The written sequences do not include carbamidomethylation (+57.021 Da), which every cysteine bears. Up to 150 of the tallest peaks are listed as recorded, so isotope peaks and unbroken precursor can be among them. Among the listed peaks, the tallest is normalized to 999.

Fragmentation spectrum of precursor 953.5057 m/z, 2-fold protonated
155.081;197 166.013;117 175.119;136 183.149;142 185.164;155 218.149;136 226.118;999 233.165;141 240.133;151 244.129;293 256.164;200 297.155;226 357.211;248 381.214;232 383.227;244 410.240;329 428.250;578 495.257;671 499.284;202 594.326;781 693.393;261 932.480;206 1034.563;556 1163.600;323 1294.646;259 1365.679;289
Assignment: ATALALAMEGANVVVNYAK [99%]
Modified residues: none
Molecular formula: C84H140N22O26S
Calculated mass: 1905.0030 Da
Error: -3.2 ppm
Explained intensity: 79%
Bond coverage: 12 of 18
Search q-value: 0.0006
Neutral mass: 1904.997 Da
Residues the ladder does not order: A1-A3, G10-V13, A18-K19
Marked peaks: 155.081 [b2-H2O], 218.149 [y2], 226.118 [b3-H2O], 244.129 [b3], 256.164 [internal ALA], 357.211 [b4], 381.214 [y3], 410.240 [b5-H2O], 428.250 [b5], 495.257 [y4], 594.326 [y5], 693.393 [y6], 1034.563 [y10], 1163.600 [y11], 1294.646 [y12], 1365.679 [y13]

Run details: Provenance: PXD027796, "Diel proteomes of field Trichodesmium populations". Recorded for this sample: organism: Trichodesmium; material: colonies of mixed morphology; setting: open ocean surface, subtropical Atlantic; extract: SDS protein extract, tryptic digest. Digest: trypsin. Tandem mass spectra were obtained on Q Exactive HF.